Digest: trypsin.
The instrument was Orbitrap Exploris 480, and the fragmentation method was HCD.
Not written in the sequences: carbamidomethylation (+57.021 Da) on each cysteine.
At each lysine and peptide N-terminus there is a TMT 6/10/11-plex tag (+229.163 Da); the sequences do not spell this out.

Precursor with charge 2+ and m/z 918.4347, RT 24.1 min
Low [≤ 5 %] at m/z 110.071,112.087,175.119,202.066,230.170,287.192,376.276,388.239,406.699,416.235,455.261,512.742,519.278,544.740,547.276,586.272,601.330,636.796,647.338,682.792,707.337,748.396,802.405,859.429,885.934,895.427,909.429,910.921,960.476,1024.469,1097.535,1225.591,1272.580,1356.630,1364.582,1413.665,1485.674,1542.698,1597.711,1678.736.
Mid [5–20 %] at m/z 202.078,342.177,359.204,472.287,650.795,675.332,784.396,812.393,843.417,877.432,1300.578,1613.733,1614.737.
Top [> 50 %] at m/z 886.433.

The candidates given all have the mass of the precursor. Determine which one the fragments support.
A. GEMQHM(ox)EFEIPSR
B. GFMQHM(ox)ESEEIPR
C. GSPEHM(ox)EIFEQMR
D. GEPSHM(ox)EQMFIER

A, which is GEMQHM(ox)EFEIPSR. b and y ions with a match: 16 for A, 3 for B, 2 for C and 4 for D.

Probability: 0.99
Identified fragments: 886.433 [precursor-CH4SO++]; 784.396 [a(5)]; 472.287 [y(4)]; 675.332 [b(4)]; 359.204 [y(3)]; 1300.578 [b(9)-CH4SO]; 342.177 [y(3)-NH3]; 877.432 [y(7)]; 812.393 [b(5)]; 416.235 [b(2)]; 748.396 [y(6)]; 1097.535 [y(9)-CH4SO]; 230.170 [whole tag]; 960.476 [y(8)-CH4SO]; 1413.665 [b(10)-CH4SO]; 175.119 [y(1)]; 547.276 [b(3)]; 512.742 [y(8)++]; 1024.469 [y(8)]; 682.792 [b(9)++]; 1356.630 [y(11)-CH4SO]; 519.278 [a(3)]; 1225.591 [y(10)-CH4SO]; 1272.580 [y(10)-NH3]; 909.429 [precursor-H2O++]; 647.338 [a(4)]; 859.429 [y(7)-H2O]; 895.427 [b(6)-CH4SO]; 388.239 [a(2)]; 544.740 [b(7)++]; 287.192 [b(1)]; 110.071 [immonium H]; 1364.582 [b(9)]; 601.330 [y(5)]; 636.796 [y(10)-NH3++]; 1485.674 [y(12)-CH4SO]; 112.087 [immonium R-NH3]; 455.261 [y(4)-NH3]